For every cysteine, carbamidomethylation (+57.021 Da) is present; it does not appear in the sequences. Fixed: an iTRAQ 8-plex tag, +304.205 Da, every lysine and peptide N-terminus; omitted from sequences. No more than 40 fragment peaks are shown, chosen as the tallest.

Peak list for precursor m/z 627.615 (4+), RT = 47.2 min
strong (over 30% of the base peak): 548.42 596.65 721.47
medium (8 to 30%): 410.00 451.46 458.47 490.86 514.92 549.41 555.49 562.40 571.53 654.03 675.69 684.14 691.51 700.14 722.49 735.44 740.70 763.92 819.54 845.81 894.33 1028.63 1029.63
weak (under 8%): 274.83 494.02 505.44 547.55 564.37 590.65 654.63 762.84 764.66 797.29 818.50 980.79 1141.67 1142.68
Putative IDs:
- EATN[+0.9840]PPIIQEEKPK | 0.95
PTMs: deamidation on N4 | Molecular formula: C91[13C]21H187N26[15N]3O34 | Theoretical neutral mass: 2506.4411 Da | Share of listed intensity explained: 84% | Precursor neutral mass: 2506.431 Da
Peak identities: 596.65 y10³⁺ | 548.42 y2 | 721.47 b4 | 684.14 y6²⁺ | 1028.63 b7 | 555.49 y4²⁺ | 740.70 y7²⁺ | 571.53 b8²⁺ | 722.49 b4 M+1 | 549.41 y2 M+1 | 845.81 y9²⁺ | 458.47 b6²⁺ | 700.14 b10²⁺ | 410.00 b5²⁺ | 562.40 b8-H2O²⁺ | 1029.63 b7 M+1 | 514.92 b7²⁺ | 894.33 y10²⁺ | 451.46 y1 | 490.86 y3²⁺ | 818.50 b5 | 1141.67 b8 | 564.37 y9³⁺ | 797.29 y8²⁺ | 764.66 b11²⁺ | 274.83 y2²⁺ | 505.44 b2 | 1142.68 b8 M+1

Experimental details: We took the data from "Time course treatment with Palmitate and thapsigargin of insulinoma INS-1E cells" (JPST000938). In terms of species, the sample is from Rattus rattus. Sample conditions: material: INS-1E insulinoma cells; strain: INS-1E. Protein digestion was performed with trypsin. The instrument was LTQ Orbitrap Velos, and the fragmentation method was CID. Fragments were measured at unit resolution, so match them within 0.5 m/z.